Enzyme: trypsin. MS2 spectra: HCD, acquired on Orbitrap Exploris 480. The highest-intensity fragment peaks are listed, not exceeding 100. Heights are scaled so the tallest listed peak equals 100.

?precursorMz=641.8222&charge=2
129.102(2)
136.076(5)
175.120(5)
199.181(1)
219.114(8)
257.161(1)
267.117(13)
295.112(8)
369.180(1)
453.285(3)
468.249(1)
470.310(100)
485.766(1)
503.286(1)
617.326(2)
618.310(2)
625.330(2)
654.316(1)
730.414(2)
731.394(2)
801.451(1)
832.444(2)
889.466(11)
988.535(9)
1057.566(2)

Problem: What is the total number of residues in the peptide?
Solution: 12 residues in total.

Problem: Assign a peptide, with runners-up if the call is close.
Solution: YMVGTIDDAVAK
Reliability: 99%

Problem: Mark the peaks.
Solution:
129.102  y1-H2O
136.076  imm(Y)
267.117  a2
295.112  b2
485.766  y10-H2O²⁺
503.286  y5
618.310  y6
731.394  y7
832.444  y8
889.466  y9
988.535  y10